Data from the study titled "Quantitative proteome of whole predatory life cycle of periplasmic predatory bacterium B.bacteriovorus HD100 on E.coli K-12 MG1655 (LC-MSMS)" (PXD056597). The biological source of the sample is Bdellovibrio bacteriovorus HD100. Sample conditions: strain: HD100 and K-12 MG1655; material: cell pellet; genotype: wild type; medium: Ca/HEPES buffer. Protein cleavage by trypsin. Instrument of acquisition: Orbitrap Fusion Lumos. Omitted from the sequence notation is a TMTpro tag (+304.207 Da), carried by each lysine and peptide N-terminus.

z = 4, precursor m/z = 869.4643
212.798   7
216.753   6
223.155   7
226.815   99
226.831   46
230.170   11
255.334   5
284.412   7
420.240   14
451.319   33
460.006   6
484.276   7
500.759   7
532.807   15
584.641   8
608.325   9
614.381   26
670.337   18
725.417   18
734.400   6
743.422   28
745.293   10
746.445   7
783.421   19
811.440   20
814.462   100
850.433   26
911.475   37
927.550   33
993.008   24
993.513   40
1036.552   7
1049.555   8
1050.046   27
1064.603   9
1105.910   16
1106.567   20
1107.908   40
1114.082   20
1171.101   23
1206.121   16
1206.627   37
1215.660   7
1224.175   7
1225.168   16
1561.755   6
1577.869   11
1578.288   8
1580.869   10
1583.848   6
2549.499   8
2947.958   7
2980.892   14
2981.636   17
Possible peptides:
1. DSYISFKGDEAYLQNAHIAEYK - 0.99
Mods: only the fixed ones
Molecular formula: C140[13C]21H243N31[15N]6O47
Calculated mass: 3473.8289 Da
Share of listed intensity explained: 48%
Bonds covered: 14 of 21
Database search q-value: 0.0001
Protein: SsrA-binding protein (smpB, Q6MQ46)
Position in protein: 47-68
Precursor neutral mass: 3473.828 Da
Residues whose order the peaks leave open: S2-Y3, S5-K7, G8-D9, E10-A11, Q14-A16
Peak labels: y1 = 451.319; y2 = 614.381; y3 = 743.422; y4 = 814.462; y5 = 927.550; y6 = 1064.603; y6^2 = 532.807; b1 = 420.240; b3 = 670.337; b4 = 783.421; b7^2 = 725.417; b9^2 = 811.440; b11^2 = 911.475; b12^2 = 993.008; b13^2 = 1049.555; b16^2 = 1206.121; int. KGDE = 734.400; b12^2 iso1 = 993.513; b16^2 iso1 = 1206.627